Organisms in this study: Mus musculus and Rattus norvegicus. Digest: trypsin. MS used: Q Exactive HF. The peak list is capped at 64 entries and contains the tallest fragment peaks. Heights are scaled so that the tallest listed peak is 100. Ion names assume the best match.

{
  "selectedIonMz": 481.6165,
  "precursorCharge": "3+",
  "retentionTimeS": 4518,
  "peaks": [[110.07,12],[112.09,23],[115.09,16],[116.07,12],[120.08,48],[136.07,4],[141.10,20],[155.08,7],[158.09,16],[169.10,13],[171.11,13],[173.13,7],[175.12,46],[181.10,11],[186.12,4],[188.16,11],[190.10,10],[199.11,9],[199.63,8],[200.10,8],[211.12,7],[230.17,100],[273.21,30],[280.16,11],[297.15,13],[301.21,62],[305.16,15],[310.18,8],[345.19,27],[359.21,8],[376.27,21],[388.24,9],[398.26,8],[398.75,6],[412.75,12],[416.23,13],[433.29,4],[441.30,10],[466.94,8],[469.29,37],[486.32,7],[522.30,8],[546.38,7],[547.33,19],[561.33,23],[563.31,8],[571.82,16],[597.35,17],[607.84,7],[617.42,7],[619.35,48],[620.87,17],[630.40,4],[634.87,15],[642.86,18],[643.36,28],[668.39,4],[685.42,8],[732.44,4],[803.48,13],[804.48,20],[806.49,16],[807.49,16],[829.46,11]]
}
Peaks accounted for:
mz,ion
175.12,y1 +R
522.30,y4 +TVF
619.35,y5 +P
310.18,y5^2
571.82,y10^2
301.21,b1 +(tmt)-A
398.26,b2 +P
469.29,b3 +A
597.35,b4 +Q
668.39,b5 +A
412.75,b6^2 +R
561.33,b9^2 +PTV
634.87,b10^2 +F
158.09,y1-17
305.16,y2-17
829.46,y7-17
563.31,y10-17^2
273.21,a1
441.30,a3
141.10,PA-28 internal
169.10,PA internal
171.11,PT-28 internal
181.10,PT-18 internal
199.11,PT internal
200.10,AQ internal
297.15,PAQ internal
112.09,R-17 immonium
120.08,F immonium
230.17,tag ion
Peptide candidates:
1) (tmt)-APAQARPTVFR - 0.99
Modified residues: a TMT 6/10/11-plex tag on the N-terminus | Precursor mass error: -5.5 ppm | Intensity explained: 62% | Residues whose order the peaks leave open: T8-V9